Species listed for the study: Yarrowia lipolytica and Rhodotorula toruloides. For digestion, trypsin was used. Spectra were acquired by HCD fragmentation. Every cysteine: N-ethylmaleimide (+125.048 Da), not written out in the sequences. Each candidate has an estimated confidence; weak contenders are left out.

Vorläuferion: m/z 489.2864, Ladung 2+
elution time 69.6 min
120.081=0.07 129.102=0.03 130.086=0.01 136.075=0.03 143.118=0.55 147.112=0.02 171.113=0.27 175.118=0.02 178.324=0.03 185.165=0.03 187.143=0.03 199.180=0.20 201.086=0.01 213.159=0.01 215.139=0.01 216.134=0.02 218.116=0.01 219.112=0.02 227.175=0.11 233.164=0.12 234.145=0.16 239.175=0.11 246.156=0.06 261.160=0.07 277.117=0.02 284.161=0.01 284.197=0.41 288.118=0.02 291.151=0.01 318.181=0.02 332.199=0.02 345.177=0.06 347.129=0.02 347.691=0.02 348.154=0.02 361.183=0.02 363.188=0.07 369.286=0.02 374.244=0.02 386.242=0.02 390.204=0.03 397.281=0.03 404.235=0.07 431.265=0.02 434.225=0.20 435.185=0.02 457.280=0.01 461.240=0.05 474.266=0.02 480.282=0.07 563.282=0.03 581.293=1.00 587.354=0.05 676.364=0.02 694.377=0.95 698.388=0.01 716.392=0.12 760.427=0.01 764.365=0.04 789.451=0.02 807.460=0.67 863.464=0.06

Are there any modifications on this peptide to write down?
No, none.

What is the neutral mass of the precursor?
The neutral mass is 976.558 Da, from (m/z − 1.00728) × 2.

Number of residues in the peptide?
Residues: 9.

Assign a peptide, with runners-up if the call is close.
GLLLFAESK
Probability: 0.99

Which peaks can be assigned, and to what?
147.11: y1+ | 234.15: y2+ | 363.19: y3+ | 434.23: y4+ | 581.29: y5+ | 291.15: y5++ | 694.38: y6+ | 347.69: y6++ | 807.46: y7+ | 404.24: y7++ | 171.11: b2+ | 284.20: b3+ | 397.28: b4+ | 129.10: y1-H2O+ | 130.09: y1-NH3+ | 216.13: y2-H2O+ | 345.18: y3-H2O+ | 563.28: y5-H2O+ | 676.36: y6-H2O+ | 789.45: y7-H2O+ | 143.12: a2+ | 369.29: a4+ | 480.28: precursor-H2O++ | 199.18: internal-LL-CO | 201.09: internal-AE | 219.11: internal-FA | 227.18: internal-LL | 233.16: internal-LF-CO | 261.16: internal-LF | 288.12: internal-AES | 332.20: internal-LFA | 348.15: internal-FAE | 374.24: internal-LLF | 435.19: internal-FAES | 461.24: internal-LFAE | 120.08: imm F